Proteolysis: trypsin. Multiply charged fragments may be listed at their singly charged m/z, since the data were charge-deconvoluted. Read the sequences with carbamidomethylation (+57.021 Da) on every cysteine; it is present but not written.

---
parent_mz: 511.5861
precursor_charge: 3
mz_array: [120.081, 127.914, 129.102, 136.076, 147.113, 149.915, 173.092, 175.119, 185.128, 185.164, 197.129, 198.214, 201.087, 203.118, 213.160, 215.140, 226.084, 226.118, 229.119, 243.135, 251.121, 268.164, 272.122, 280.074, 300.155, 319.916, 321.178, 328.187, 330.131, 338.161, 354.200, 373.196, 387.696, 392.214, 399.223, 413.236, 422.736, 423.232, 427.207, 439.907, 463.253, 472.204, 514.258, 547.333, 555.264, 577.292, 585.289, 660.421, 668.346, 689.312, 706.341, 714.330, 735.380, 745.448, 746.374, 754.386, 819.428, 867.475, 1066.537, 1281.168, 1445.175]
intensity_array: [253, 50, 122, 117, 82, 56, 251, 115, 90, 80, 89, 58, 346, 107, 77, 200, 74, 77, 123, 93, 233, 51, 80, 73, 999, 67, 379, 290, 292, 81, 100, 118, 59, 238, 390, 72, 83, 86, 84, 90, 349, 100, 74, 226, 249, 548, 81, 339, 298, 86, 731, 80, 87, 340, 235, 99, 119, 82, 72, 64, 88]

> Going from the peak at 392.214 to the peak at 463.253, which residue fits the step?
Here the gap is 71.039, a match for alanine (A) with its residue mass of 71.037.

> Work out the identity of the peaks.
147.113 -> y1; 321.178 -> y3; 392.214 -> y4; 463.253 -> y5; 577.292 -> y6; 706.341 -> y7; 819.428 -> y8; 201.087 -> b2; 330.131 -> b3; 514.258 -> b5; 585.289 -> b6; 714.330 -> b7; 129.102 -> y1-H2O; 689.312 -> y7-NH3; 173.092 -> a2; 272.122 -> int AAE

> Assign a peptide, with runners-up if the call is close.
1. AEEIAAEIENAASSK | high